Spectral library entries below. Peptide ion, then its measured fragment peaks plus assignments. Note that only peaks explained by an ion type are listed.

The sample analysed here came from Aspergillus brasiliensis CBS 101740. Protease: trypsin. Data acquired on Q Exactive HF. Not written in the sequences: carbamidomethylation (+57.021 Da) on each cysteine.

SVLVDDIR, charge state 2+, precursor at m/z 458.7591
[72.081] 20 = imm V
[86.097] 69 = imm L/I
[159.112] 100 = a2
[175.119] 20 = y1
[187.108] 26 = b2
[288.204] 59 = y2
[300.192] 12 = b3
[518.262] 13 = y4
[617.326] 15 = y5
[730.410] 30 = y6
Match confidence: high

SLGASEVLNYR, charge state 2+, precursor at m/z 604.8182
[86.097] 33 = imm L/I
[87.056] 5 = imm N
[129.066] 4 = internal GA
[136.076] 16 = imm Y
[173.128] 100 = a2
[175.119] 13 = y1
[201.123] 26 = b2
[216.098] 4 = internal GAS
[217.082] 5 = internal SE
[258.144] 27 = b3
[435.198] 4 = y3-NH3
[452.221] 7 = y3
[565.307] 19 = y4
[664.379] 23 = y5
[793.417] 14 = y6
[880.453] 35 = y7
[951.475] 8 = y8
[991.487] 5 = y9-NH3
[1008.509] 61 = y9
Match confidence: high

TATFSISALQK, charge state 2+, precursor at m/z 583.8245
[84.045] 7 = imm Q-NH3
[84.082] 4 = imm K-NH3
[86.097] 16 = imm L/I
[101.071] 16 = imm Q
[120.081] 18 = imm F
[129.102] 12 = y1-H2O
[130.087] 5 = y1-NH3
[145.097] 100 = a2
[147.113] 15 = y1
[173.092] 90 = b2
[201.123] 6 = internal SI
[221.128] 52 = internal TF-CO
[231.114] 4 = internal TF-H2O
[242.149] 5 = internal LQ
[249.122] 13 = internal TF
[256.128] 26 = b3-H2O
[257.161] 13 = y2-H2O
[258.144] 19 = y2-NH3
[272.160] 6 = internal ISA
[274.139] 16 = b3
[275.171] 17 = y2
[336.153] 8 = internal TFS
[359.191] 5 = internal SISA
[388.254] 21 = y3
[403.193] 4 = b4-H2O
[459.294] 18 = y4
[488.780] 7 = y9-H2O++
[546.323] 42 = y5
[659.408] 20 = y6
[728.425] 6 = y7-H2O
[746.441] 73 = y7
[893.513] 31 = y8
[994.556] 25 = y9
Match confidence: high